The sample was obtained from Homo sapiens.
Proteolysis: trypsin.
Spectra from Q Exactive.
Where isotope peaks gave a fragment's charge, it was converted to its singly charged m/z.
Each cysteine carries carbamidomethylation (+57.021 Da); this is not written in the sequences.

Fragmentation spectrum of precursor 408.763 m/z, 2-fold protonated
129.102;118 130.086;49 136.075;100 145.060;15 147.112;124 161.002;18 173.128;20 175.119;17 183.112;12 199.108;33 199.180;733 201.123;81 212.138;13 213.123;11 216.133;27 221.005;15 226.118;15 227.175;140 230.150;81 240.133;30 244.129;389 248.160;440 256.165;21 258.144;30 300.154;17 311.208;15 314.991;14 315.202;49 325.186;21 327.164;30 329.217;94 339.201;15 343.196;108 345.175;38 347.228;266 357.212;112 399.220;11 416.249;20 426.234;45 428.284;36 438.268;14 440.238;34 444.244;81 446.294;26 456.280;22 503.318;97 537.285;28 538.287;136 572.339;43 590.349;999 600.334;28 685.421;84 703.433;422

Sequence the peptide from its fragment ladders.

The neutral mass calculated from the precursor m/z 408.763 and charge 2+ is 815.511 Da.

From a start of water plus a proton (19.018), the y ions read from the C-terminal end:
y1 147.112: +128.094 = K
y2 248.160: +101.048 = T
y3 347.228: +99.068 = V
y4 446.294: +99.066 = V
y5 503.318: +57.024 = G
y6 590.349: +87.031 = S
y7 703.433: +113.084 = L/I
Interval from the last y ion to the full peptide (MH+): 113.09 = L/I

The peptide assignment is ILSGVVTK, for which the calculated mass is 815.512 Da. Telling L from I takes more than these masses.

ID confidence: near certain, 99%
Peaks accounted for: y6 = 590.349, a2 = 199.180, y2 = 248.160, y7 = 703.433, SGV internal = 244.129, y3 = 347.228, b2 = 227.175, y1 = 147.112, y1-H2O = 129.102, LSGV internal = 357.212, SGVV internal = 343.196, y5 = 503.318, y3-H2O = 329.217, y7-H2O = 685.421, LS internal = 201.123, y2-H2O = 230.150, y1-NH3 = 130.086, y6-H2O = 572.339, y4-H2O = 428.284, LSG-H2O internal = 240.133, LSG internal = 258.144, y4 = 446.294, GVV internal = 256.165, LS-CO internal = 173.128, SGV-H2O internal = 226.118, SG internal = 145.060, LS-H2O internal = 183.112